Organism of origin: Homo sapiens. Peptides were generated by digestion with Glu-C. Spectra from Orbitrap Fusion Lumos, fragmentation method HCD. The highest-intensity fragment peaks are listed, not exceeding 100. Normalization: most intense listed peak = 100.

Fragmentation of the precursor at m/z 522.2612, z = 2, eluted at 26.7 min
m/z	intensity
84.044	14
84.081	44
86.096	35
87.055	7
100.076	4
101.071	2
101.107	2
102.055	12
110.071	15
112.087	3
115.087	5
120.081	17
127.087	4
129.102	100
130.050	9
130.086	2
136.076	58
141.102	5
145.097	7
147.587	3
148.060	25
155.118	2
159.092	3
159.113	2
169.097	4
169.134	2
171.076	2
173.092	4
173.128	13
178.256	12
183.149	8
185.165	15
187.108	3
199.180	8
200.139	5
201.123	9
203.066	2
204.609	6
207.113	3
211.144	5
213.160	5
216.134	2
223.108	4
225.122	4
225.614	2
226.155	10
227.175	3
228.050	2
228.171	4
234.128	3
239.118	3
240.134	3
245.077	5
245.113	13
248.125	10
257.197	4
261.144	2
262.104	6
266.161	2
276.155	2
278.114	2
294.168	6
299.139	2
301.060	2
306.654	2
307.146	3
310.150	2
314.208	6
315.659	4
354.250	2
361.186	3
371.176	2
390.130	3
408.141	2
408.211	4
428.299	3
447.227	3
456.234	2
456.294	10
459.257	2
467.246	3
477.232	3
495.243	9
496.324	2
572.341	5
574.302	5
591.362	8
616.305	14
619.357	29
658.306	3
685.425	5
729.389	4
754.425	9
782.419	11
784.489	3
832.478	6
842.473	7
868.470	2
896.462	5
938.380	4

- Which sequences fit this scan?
  RISVYYNE (prob. 90%)

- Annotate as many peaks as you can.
  imm. Y	136.076
imm. L/I	86.096
b5	619.357
y1	148.060
imm. E-H2O	84.044
imm. E	102.055
b6	782.419
b4	456.294
a6	754.425
y1-H2O	130.050
a5	591.362
imm. N	87.055
y2	262.104
b7	896.462
y2-NH3	245.077
a4	428.299
imm. R-NH3	112.087
a7	868.470
y3-NH3	408.141